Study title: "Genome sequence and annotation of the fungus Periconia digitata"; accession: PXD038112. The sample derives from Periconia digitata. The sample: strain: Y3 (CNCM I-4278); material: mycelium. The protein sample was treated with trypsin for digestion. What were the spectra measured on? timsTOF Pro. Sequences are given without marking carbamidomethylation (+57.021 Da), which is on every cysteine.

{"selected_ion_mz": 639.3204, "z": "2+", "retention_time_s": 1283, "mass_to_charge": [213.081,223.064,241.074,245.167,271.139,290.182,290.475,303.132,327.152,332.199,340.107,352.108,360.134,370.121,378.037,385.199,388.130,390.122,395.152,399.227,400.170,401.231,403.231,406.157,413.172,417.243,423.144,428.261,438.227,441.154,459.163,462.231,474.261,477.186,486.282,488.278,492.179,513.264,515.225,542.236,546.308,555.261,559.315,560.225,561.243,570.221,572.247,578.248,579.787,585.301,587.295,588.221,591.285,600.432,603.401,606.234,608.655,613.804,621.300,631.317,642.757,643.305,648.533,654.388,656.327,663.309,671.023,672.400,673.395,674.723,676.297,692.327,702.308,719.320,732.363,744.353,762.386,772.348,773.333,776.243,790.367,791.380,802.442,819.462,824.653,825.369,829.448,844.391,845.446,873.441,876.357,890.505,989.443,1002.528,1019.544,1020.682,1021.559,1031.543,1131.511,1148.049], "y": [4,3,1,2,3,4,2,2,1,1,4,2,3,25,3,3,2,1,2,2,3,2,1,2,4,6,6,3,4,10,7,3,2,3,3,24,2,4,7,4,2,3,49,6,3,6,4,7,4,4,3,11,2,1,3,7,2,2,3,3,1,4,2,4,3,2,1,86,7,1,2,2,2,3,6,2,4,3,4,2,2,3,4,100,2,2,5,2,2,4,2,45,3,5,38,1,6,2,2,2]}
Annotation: y4 417.243 | y5 +A 488.278 | y6 +A 559.315 | y7 +L 672.400 | y8 +F 819.462 | y9 +A 890.505 | y10 +E 1019.544 | b3 +EEE 388.130 | b4 +A 459.163 | b5 +F 606.234 | b6 +L 719.320 | b7 +A 790.367 | b9 +AQ 989.443 | b11 +AA 1131.511 | y8-17 802.442 | y10-17 1002.528 | b3-18 370.121 | b4-18 441.154 | b5-18 588.221 | b7-18 772.348 | a3 360.134 | int(AAQ) 271.139 | int(AFLA) 403.231
Proposed peptide: EEEAFLAAQAAK (99%)
Explained intensity: 66%; Backbone bonds with an ion: 9 of 11; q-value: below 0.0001; Species: Periconia digitata; Order not shown by the fragments: none